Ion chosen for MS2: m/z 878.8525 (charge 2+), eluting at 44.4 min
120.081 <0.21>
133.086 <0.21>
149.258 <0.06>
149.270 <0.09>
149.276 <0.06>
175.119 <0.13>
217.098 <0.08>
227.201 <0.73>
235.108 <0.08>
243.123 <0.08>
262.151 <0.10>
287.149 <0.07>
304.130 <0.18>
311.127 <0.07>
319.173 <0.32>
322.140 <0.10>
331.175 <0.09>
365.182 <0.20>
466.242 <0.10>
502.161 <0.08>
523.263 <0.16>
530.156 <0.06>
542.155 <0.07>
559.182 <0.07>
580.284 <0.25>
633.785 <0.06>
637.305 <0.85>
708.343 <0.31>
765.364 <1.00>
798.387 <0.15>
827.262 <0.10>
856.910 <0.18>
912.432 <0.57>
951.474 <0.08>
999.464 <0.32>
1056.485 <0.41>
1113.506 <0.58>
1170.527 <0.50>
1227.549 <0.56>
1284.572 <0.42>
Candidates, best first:
* FSSC[Trioxidation]GGGGGSFGAGGGFGSR 0.90
Modifications: trioxidation on C4; Precursor mass error: -0.2 ppm; Cleavages seen: 18 of 19; From protein: Keratin, type II cytoskeletal 1 (KRT1, P04264); Protein's organism: Homo sapiens; Order taken from the database: F1-S2
Peak annotations: imm(F) (120.08); y1 (175.12); b2-H2O (217.10); b2 (235.11); y2 (262.15); b3-H2O (304.13); y3 (319.17); b3 (322.14); y4 (466.24); a5 (502.16); y5 (523.26); b5 (530.16); y6 (580.28); y16-H2O++ (633.79); y7 (637.31); y8 (708.34); y9 (765.36); b10-H2O (827.26); y10 (912.43); y11 (999.46); y12 (1056.49); y13 (1113.51); y14 (1170.53); y15 (1227.55); y16 (1284.57)

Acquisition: The origin of the sample is Mus musculus. Experimental condition: strain: CM+ leukemia cells (Cbfb+/56M, Mx1-Cre+), mixed C57BL/6;129S background; material: leukemia cells, nuclear lysate; health: acute myeloid leukemia; treatment: entinostat; time: 24 h; extract: anti-RUNX1 immunoprecipitation. Enzyme: trypsin. Spectra from Orbitrap Fusion Lumos, fragmentation method HCD.